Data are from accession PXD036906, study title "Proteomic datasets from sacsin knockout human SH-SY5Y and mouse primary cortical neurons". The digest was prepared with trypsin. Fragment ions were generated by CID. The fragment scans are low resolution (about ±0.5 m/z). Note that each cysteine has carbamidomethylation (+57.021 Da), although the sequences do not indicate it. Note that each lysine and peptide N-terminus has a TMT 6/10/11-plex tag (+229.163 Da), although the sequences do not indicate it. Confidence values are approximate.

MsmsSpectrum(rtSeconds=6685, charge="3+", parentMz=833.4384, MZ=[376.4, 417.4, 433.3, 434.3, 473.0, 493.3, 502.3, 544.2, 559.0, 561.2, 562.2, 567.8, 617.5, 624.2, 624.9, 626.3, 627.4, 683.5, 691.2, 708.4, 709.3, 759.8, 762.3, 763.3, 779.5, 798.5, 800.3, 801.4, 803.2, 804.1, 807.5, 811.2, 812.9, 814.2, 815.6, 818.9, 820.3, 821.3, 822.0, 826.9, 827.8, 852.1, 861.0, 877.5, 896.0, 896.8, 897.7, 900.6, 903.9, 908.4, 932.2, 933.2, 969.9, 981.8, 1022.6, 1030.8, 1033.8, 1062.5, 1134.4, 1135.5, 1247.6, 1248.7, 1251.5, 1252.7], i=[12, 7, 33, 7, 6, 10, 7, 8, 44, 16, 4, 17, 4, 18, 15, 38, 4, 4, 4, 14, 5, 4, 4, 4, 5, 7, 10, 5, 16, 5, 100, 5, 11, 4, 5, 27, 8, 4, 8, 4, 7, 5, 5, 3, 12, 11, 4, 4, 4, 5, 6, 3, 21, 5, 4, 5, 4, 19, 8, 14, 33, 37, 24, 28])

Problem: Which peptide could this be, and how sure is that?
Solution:
- QQEFASTLLPDMEAFQGK	0.99

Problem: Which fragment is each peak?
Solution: {"376.4": "y1", "433.3": "y2", "561.2": "y3", "708.4": "y4", "779.5": "y5", "908.4": "y6", "1251.5": "y9", "626.3": "y9^2", "1134.4": "b8", "567.8": "b8^2", "1247.6": "b9", "624.2": "b9^2", "896.0": "b14^2", "969.9": "b15^2", "544.2": "y3-17", "1022.6": "y7-17", "434.3": "y2 iso1", "562.2": "y3 iso1", "709.3": "y4 iso1"}

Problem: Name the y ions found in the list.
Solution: y1, y2, y3, y4, y5, y6 and y9.

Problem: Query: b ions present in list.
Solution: b8, b9, b14 and b15.

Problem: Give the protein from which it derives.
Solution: DnaJ homolog subfamily C member 16 (Dnajc16, Q80TN4), residues 425 to 442.

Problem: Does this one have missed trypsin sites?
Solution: None were missed.